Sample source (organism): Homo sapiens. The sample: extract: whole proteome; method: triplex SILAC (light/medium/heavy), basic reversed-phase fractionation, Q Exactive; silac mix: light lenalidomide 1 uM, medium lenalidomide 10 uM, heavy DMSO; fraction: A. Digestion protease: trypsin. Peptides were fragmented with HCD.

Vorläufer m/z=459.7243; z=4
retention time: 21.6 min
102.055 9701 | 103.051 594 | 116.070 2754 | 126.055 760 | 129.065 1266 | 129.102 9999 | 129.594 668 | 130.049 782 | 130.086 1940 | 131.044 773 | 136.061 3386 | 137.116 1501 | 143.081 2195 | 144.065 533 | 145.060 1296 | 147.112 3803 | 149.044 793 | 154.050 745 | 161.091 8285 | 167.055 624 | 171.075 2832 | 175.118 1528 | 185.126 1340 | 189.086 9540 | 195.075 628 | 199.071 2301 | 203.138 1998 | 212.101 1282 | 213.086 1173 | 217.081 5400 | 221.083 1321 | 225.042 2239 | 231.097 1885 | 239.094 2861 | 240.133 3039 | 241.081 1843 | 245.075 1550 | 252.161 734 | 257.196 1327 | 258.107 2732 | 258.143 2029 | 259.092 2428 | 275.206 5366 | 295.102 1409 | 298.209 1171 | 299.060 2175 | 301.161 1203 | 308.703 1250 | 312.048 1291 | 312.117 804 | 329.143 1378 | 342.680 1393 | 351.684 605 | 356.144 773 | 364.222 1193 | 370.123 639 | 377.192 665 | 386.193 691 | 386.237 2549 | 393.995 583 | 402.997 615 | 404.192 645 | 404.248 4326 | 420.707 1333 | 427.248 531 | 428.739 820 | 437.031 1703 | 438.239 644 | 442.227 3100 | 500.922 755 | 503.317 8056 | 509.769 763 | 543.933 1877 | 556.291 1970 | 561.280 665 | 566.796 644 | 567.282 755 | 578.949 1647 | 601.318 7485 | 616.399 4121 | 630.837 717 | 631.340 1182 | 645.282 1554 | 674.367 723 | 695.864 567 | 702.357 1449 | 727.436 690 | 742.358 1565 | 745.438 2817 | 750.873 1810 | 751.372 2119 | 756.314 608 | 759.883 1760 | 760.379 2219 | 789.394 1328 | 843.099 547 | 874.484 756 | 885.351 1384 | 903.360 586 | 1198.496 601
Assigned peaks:
E immonium 102.055
y1-H2O 129.102
y2-NH3 2+ 129.594
y1-NH3 130.086
y1 147.112
a2 161.091
b2-H2O 171.075
b2 189.086
y4 2+ 252.161
y2-H2O 257.196
y2 275.206
y5 2+ 308.703
y6-H2O 2+ 364.222
y3-H2O 386.237
y3 404.248
y7-H2O 2+ 428.739
y4 503.317
y9 2+ 509.769
y10 2+ 566.796
y15 3+ 578.949
y5 616.399
y11 2+ 630.837
y6-H2O 727.436
y6 745.438
y13-H2O 2+ 750.873
y13-NH3 2+ 751.372
y13 2+ 759.883
y13 2+ 13C 760.379
y7 874.484
Top hit: TSEEEKNGSEELVEKK 99%
Modified residues: none | Chemical formula: C75H126N20O33 | Explained intensity: 47% | Protein's organism: Homo sapiens | Order taken from the database: G8-S9